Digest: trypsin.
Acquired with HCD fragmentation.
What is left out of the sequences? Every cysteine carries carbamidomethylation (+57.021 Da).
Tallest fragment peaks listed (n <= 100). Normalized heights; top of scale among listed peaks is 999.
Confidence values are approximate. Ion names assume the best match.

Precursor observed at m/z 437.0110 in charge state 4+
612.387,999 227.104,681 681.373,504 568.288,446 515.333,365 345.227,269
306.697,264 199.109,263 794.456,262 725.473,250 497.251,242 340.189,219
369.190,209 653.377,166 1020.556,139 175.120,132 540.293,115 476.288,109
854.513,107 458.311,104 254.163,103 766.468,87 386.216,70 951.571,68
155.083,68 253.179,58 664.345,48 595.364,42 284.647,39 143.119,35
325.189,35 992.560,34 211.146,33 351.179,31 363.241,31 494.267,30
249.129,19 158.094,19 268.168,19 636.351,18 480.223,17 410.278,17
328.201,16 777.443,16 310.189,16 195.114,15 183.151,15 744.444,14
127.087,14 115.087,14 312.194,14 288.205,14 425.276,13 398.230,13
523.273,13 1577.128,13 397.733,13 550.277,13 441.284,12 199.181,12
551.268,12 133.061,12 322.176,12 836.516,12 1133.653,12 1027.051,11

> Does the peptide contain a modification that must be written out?
Negative.

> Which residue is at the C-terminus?
Arginine, symbol R.

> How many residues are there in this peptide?
It contains 16 residues.

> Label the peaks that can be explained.
175.120 → y1 +R
288.205 → y2 +L
345.227 → y3 +G
458.311 → y4 +L
515.333 → y5 +G
612.387 → y6 +P
306.697 → y6++
725.473 → y7 +L
363.241 → y7++
854.513 → y8 +E
951.571 → y9 +P
476.288 → y9++
254.163 → b2 +RP
369.190 → b3 +D
497.251 → b4 +Q
249.129 → b4++
568.288 → b5 +A
284.647 → b5++
681.373 → b6 +L
794.456 → b7 +L
397.733 → b7++
1020.556 → b9 +PE
158.094 → y1-NH3
328.201 → y3-NH3
441.284 → y4-NH3
595.364 → y6-NH3
351.179 → b3-H2O
480.223 → b4-NH3
550.277 → b5-H2O
664.345 → b6-NH3
777.443 → b15-NH3++
540.293 → a5
653.377 → a6
766.468 → a7
992.560 → a9
127.087 → PG-CO internal
155.083 → PG internal
183.151 → LP-CO internal
199.109 → PE-CO internal
211.146 → LP internal
227.104 → PE internal
268.168 → LPG internal
322.176 → LPE-H2O internal
325.189 → PGLG internal
340.189 → LPE internal
494.267 → PELPG internal

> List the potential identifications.
RPDQALLPELPGLGLR (99%)